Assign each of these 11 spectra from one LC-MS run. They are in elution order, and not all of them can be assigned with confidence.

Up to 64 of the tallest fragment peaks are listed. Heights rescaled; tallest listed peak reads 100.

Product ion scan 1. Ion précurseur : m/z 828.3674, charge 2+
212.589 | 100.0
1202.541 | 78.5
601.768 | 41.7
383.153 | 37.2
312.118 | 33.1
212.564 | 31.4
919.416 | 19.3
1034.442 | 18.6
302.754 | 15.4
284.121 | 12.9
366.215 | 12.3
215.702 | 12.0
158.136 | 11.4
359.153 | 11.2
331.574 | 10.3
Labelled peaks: 919.416 (y10), 1034.442 (y11 +D), 1202.541 (y13 +PA), 601.768 (y13++), 312.118 (b3 +[Gln->pyro-Glu]-QEA), 383.153 (b4 +A), 284.121 (a3), 359.153 (int. DTAA)
Candidate: [Gln->pyro-Glu]-QEAAAPADGGQDTAAGSR
Estimated confidence: probable
Formula: C65H102N22O29
Error: +1.2 ppm
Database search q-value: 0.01
Stretches of unproven order: Q1-A3, P6-A7, G9-R18

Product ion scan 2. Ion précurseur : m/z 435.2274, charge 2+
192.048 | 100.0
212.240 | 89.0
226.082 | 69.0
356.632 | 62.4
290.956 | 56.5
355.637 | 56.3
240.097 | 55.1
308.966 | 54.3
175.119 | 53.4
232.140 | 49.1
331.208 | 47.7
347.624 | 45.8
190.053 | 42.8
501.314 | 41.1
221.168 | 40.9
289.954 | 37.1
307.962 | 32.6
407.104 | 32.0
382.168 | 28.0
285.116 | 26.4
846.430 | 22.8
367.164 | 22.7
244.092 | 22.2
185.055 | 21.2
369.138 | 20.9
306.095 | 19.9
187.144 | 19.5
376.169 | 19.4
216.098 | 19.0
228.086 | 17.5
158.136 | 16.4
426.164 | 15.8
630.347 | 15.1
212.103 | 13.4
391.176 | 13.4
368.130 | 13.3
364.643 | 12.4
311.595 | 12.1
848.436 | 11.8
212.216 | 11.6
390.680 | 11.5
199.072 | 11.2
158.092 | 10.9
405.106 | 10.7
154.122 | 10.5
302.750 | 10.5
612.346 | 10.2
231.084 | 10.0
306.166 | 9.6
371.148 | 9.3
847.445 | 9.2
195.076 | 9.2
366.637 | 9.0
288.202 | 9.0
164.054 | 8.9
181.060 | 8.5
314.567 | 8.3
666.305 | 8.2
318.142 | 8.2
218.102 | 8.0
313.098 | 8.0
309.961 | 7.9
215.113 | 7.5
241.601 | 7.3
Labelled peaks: 175.119 (y1 +R), 232.140 (y2 +G), 331.208 (y3 +V), 501.314 (y5 +GL), 630.347 (y6 +E), 240.097 (b2 +[Gln->pyro-Glu]-QQ), 369.138 (b3 +E), 426.164 (b4 +G), 158.092 (y1-NH3), 215.113 (y2-NH3), 612.346 (y6-H2O), 212.103 (a2)
Candidate: [Gln->pyro-Glu]-QQEGLVGR
Estimated confidence: probable
Formula: C36H60N12O13
Error: -0.0 ppm
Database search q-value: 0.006
Stretches of unproven order: Q1-Q2

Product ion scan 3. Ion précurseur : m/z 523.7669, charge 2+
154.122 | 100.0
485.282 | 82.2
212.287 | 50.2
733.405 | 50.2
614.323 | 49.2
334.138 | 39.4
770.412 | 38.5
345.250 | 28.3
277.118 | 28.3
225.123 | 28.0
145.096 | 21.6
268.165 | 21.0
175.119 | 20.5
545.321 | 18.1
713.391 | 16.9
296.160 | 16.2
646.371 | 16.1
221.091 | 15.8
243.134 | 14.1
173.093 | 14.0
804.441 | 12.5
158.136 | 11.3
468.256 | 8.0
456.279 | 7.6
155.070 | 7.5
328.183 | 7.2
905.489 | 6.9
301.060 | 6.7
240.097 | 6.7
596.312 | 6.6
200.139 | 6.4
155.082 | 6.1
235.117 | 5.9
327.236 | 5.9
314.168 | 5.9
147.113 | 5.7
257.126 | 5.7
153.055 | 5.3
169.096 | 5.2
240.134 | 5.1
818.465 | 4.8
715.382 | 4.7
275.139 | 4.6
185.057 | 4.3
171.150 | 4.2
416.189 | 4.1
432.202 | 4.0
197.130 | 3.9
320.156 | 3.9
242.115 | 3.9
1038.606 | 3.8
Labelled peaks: 175.119 (y1 +R), 485.282 (y5), 614.323 (y6 +E), 713.391 (y7 +V), 770.412 (y8 +G), 277.118 (b2 +[Acetyl]-AY), 334.138 (b3 +G), 468.256 (y5-NH3), 596.312 (y6-H2O), 240.134 (int. PAA)
Candidate: [Acetyl]-AYGVEPAAAR
Estimated confidence: probable
Formula: C46H71N13O15
Error: -0.0 ppm
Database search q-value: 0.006
Stretches of unproven order: A1-Y2, P6-A9

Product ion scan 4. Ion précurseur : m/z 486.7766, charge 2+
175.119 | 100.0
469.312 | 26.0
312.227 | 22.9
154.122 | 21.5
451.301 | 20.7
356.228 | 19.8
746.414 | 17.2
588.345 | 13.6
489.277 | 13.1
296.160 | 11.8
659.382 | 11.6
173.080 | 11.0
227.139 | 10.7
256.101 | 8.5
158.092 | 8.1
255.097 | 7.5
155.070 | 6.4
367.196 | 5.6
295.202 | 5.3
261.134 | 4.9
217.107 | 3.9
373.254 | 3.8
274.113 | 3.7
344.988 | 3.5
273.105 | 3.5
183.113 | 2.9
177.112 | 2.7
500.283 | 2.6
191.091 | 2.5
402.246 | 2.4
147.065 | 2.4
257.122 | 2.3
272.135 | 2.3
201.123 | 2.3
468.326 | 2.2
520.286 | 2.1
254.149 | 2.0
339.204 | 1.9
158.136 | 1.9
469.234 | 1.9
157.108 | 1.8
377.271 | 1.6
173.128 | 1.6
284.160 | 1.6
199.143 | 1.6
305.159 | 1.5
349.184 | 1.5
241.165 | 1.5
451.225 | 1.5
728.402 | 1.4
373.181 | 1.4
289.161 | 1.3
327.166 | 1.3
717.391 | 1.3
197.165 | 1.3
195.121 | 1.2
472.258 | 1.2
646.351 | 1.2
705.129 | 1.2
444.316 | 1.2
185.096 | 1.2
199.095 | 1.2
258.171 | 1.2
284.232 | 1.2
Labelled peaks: 175.119 (y1 +R), 289.161 (y2 +N), 402.246 (y3 +I), 489.277 (y4 +S), 588.345 (y5 +V), 659.382 (y6 +A), 746.414 (y7 +S), 227.139 (b2 +[Acetyl]-AL), 157.108 (y1-H2O), 158.092 (y1-NH3), 272.135 (y2-NH3), 728.402 (y7-H2O), 296.160 (b3-H2O), 367.196 (b4-H2O), 199.143 (a2), 173.128 (int. LS-CO), 183.113 (int. LS-H2O), 201.123 (int. LS)
Candidate: [Acetyl]-ALSAVSINR
Estimated confidence: secure
Formula: C41H73N13O14
Error: -1.4 ppm
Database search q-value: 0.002
Stretches of unproven order: A1-L2

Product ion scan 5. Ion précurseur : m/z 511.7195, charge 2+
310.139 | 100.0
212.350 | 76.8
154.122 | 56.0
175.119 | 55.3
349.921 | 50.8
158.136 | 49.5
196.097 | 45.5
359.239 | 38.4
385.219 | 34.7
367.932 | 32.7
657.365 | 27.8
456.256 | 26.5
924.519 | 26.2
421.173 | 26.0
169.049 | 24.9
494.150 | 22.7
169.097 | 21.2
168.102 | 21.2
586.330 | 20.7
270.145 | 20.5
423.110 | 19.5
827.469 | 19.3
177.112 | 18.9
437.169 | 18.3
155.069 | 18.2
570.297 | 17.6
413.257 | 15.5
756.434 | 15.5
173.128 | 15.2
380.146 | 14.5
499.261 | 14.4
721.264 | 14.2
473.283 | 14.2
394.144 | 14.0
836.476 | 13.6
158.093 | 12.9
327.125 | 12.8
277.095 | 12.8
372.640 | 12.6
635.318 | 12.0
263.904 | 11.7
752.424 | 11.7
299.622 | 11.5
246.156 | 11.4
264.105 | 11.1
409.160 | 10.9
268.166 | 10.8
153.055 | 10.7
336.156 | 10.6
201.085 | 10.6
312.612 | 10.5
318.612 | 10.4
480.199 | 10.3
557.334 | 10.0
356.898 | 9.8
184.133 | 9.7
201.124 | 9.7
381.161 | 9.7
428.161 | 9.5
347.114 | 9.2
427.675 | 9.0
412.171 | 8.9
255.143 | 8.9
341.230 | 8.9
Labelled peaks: no assignments
Candidate: not identified

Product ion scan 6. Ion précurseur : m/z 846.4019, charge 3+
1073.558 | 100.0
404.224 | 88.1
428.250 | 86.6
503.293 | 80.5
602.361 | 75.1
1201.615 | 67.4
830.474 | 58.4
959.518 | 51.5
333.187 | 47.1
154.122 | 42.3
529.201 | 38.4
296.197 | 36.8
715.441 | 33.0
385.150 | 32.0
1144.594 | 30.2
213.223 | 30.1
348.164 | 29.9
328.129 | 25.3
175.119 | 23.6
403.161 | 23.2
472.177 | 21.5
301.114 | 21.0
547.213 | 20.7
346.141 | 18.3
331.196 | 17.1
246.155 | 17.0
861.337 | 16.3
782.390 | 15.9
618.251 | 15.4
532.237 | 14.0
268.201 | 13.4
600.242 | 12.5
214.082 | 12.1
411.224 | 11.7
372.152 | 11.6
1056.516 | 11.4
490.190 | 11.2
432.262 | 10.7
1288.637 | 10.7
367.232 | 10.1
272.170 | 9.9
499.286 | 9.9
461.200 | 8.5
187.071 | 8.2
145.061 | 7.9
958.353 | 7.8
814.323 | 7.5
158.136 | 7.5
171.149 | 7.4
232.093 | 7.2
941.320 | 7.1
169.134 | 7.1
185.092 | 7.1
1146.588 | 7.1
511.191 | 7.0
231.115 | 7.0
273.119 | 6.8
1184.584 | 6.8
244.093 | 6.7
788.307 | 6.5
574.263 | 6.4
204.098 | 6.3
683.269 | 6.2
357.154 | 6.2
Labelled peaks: no assignments
Candidate: unidentified

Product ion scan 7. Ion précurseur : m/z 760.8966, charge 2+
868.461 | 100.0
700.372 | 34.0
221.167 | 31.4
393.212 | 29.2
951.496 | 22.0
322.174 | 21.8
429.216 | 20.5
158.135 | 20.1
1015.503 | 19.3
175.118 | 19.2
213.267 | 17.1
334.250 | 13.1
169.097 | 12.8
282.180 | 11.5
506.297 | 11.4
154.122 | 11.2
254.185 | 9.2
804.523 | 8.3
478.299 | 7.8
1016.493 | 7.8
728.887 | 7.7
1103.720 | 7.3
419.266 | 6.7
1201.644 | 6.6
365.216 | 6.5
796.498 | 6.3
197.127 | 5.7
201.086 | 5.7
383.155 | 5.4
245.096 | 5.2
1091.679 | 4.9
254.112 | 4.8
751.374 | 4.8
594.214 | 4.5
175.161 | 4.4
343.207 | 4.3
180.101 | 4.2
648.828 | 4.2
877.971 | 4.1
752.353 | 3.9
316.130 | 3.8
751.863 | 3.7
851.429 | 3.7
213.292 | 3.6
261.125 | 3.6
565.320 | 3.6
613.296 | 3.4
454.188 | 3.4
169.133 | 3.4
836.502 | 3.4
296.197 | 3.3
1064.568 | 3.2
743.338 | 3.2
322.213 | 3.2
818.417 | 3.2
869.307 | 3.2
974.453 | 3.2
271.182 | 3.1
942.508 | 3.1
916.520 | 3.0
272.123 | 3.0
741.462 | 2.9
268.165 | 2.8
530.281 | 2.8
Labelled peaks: 175.118 (y1 +R), 700.372 (y7), 868.461 (y9 +PA), 1015.503 (y10 +M[Oxidation]), 322.174 (b3 +[Gln->pyro-Glu]-QLP), 393.212 (b4 +A), 506.297 (b5 +I), 851.429 (y9-NH3), 951.496 (y10-CH4SO), 197.127 (a2), 365.216 (a4), 478.299 (a5), 169.097 (int. PA), 245.096 (int. M[Oxidation]P), 261.125 (int. IM[Oxidation]), 282.180 (int. LPA), 316.130 (int. M[Oxidation]PA), 429.216 (int. PAIM[Oxidation])
Candidate: [Gln->pyro-Glu]-QLPAIM[Oxidation]PAPGSVANR
Estimated confidence: probable
Formula: C66H109N19O20S
Error: -2.0 ppm
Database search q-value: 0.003
Stretches of unproven order: Q1-P3, P7-A8, P9-N14

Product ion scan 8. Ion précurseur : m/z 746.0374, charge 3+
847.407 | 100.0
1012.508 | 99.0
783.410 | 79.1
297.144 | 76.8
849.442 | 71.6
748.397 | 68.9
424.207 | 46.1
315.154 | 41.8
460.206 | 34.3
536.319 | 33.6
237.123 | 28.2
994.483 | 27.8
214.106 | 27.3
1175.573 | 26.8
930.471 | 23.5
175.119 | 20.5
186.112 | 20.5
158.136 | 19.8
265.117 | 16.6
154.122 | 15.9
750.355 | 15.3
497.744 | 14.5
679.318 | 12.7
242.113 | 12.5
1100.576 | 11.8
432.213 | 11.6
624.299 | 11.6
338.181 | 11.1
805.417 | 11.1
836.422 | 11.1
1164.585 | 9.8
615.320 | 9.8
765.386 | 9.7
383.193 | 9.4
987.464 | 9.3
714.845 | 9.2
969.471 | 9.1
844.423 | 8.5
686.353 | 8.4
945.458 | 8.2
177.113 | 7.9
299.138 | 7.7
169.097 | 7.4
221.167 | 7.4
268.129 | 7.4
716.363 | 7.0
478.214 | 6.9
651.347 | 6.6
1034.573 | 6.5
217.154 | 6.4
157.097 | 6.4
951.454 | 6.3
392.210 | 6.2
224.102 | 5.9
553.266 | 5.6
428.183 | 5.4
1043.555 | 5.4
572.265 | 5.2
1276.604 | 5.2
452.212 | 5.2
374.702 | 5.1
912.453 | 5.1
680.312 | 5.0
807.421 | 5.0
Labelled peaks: 175.119 (y1 +R), 679.318 (y6), 750.355 (y7 +A), 847.407 (y8 +P), 424.207 (y8++), 994.483 (y9 +F), 497.744 (y9++), 1164.585 (y11 +GL), 572.265 (b7), 615.320 (y6-CH4SO), 686.353 (y7-CH4SO), 783.410 (y8-CH4SO), 392.210 (y8-CH4SO++), 1043.555 (y10-CH4SO), 1100.576 (y11-CH4SO), 224.102 (int. GPS-H2O), 242.113 (int. GPS)
Candidate: AAGPSSTAATSGLGLFPAGM[Oxidation]QTAR
Estimated confidence: probable
Formula: C94H154N28O33S
Error: -2.2 ppm
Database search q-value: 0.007
Stretches of unproven order: A1-T7, A8-L13, G14-L15, G19-A23

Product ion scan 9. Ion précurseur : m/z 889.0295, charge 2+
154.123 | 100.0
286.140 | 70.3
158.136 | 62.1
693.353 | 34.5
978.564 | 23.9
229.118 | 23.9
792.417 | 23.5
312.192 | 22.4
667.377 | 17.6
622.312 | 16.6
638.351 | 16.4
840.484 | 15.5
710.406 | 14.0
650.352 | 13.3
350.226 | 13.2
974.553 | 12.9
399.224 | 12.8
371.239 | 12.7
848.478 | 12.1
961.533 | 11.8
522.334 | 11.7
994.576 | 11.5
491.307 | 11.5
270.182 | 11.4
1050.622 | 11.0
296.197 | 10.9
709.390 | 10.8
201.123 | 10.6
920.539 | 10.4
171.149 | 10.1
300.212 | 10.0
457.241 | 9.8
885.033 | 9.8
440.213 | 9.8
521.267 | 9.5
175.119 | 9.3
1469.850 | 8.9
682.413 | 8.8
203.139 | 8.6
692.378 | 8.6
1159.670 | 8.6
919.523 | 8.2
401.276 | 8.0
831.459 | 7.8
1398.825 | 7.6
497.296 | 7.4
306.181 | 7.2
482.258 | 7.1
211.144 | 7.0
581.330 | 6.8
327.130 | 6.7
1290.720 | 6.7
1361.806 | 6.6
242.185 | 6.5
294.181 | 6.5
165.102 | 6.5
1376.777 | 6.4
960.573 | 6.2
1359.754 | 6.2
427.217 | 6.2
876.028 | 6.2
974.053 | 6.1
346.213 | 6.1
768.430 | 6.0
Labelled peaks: no assignments
Candidate: unknown

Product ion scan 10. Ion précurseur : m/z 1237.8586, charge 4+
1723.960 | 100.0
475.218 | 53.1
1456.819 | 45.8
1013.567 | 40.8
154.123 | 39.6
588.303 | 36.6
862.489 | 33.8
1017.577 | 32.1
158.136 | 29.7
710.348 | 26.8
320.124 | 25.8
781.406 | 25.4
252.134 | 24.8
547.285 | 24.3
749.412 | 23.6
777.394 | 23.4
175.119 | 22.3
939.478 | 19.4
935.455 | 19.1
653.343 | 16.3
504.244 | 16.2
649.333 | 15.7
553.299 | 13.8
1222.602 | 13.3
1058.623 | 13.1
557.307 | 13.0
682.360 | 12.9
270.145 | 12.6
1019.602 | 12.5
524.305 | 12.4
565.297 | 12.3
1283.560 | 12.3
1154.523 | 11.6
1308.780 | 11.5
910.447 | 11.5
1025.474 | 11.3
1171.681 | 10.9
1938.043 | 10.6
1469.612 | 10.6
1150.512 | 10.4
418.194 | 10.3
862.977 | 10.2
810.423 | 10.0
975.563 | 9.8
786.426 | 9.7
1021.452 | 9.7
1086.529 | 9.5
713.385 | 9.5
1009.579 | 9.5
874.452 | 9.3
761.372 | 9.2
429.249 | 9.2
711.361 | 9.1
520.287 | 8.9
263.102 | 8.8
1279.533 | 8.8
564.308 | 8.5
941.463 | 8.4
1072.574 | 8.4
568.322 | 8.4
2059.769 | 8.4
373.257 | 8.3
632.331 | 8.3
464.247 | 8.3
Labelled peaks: no assignments
Candidate: unassigned

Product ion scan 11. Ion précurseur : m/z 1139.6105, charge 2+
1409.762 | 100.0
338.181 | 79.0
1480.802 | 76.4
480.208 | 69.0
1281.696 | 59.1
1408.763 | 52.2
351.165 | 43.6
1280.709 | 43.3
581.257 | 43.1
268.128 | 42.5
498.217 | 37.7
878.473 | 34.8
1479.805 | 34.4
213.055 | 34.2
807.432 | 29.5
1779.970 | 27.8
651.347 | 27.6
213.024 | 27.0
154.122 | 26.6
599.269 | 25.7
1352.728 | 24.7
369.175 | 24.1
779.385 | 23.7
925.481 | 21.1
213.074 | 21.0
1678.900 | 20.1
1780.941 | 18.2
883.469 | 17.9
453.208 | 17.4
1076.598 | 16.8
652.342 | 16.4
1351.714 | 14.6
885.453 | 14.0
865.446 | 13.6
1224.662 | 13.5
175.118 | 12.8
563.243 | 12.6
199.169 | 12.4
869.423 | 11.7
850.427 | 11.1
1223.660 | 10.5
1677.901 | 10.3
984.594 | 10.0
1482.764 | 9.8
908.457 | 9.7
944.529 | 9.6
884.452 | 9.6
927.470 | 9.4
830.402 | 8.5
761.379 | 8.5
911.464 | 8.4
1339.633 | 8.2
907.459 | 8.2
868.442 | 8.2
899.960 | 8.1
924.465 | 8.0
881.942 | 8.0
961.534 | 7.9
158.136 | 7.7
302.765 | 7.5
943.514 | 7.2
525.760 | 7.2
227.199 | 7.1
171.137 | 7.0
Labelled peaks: no assignments
Candidate: none found

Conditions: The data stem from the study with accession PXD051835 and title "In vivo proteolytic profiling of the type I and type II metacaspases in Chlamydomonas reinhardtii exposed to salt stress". This sample is of Chlamydomonas reinhardtii origin. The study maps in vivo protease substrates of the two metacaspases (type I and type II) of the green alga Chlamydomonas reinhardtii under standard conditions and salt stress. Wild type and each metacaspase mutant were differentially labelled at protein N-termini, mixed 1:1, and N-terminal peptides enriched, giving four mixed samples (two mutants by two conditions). Conditions of this sample: material: cells; extract: N-terminal peptides enriched by strong cation exchange; mix: wild type (light label) and metacaspase mutant (heavy label). The sample was digested using trypsin. Mass spectrometer Q Exactive HF, fragmentation HCD.